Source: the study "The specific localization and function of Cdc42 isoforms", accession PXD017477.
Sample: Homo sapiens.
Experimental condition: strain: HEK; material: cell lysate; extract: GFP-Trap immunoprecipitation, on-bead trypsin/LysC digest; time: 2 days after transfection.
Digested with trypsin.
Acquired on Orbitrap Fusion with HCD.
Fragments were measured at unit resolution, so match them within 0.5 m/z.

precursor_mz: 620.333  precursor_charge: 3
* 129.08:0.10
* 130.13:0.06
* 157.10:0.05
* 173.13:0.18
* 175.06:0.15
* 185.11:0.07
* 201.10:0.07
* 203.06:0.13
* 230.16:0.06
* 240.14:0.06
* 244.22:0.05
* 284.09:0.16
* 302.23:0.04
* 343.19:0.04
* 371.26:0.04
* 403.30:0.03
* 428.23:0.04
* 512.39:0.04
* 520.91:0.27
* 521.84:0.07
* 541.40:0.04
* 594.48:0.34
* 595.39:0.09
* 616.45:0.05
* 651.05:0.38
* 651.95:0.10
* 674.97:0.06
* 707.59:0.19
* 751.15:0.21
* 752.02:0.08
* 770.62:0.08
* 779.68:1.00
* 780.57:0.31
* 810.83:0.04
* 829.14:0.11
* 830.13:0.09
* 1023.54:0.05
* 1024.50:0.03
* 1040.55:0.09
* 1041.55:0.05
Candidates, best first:
- DSVGSLLFPVVEGRPMR - very strong, 99%
Modifications: none; Molecular formula: C82H135N23O24S; Calculated mass: 1857.9771 Da; Explained intensity: 69%; Backbone bonds with an ion: 8 of 16; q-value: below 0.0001; Protein: GPI ethanolamine phosphate transferase 2, catalytic subunit (PIGG, Q5H8A4); Location: 329-345; Organism: Homo sapiens; Precursor neutral mass: 1857.977 Da
Explained peaks:
y1-H2O	157.10
y1 or a2	175.06
b2-H2O	185.11
b2	203.06
b3-H2O	284.09
b3	302.23
y3	403.30
b5-H2O	428.23
y9^2+	520.91
y10^2+	594.48
y5	616.45
y11^2+ or b13^2+	651.05
y12^2+	707.59
y13^2+	751.15
y14-H2O^2+	770.62
y14^2+	779.68
y15^2+	829.14
y9-NH3	1023.54
y9-NH3 isotope	1024.50
y9	1040.55
y9 isotope	1041.55